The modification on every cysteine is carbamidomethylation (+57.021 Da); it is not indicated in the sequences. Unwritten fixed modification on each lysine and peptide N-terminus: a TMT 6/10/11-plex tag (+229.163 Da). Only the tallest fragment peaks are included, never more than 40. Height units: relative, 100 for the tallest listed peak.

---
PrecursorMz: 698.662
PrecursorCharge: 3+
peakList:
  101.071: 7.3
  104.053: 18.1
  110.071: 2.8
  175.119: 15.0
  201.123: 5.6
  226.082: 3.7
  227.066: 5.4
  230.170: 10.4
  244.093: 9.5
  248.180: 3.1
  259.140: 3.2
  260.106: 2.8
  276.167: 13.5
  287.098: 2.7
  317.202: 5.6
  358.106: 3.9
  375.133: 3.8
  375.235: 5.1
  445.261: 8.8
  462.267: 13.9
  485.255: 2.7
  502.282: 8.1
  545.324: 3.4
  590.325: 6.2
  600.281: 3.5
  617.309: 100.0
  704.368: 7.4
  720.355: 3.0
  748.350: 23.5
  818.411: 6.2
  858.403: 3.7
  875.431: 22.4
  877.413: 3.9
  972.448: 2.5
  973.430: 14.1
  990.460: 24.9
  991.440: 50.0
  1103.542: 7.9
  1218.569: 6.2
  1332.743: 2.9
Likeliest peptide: SQGDMQDLN(deam)GNNQSVTR [confident, 99%]
Mods: deamidation on N9 | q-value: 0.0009 | From protein: Signal transducer and activator of transcription 3 (STAT3, P40763) | Position in protein: 181-197
Peak labels:
ion	m/z
imm(Q)	101.071
imm(M)	104.053
y1	175.119
internal VT	201.123
cleaved tag	230.170
internal QD	244.093
y2-17	259.140
internal MQ	260.106
y2	276.167
internal N(deam)GN	287.098
b1	317.202
internal DMQ	375.133
y3	375.235
b2	445.261
y4	462.267
b3-17	485.255
b3	502.282
y5	590.325
b4-17	600.281
b4	617.309
y6	704.368
a5	720.355
b5	748.350
y7	818.411
b6-18	858.403
y8	875.431
y9-18	972.448
b7-18	973.430
y9	990.460
b7	991.440
y10	1103.542
y11	1218.569

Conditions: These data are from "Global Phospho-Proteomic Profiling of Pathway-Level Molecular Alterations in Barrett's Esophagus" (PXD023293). The sample was obtained from Homo sapiens. Experimental condition: material: esophageal biopsy; multiplexed: Barrett's esophagus, paired adjacent normal and non-Barrett's control biopsies. Proteolysis was carried out with trypsin. The experiment used Q Exactive HF-X as its mass spectrometer. Fragment m/z values are singly charged equivalents where a charge could be assigned, and as recorded otherwise.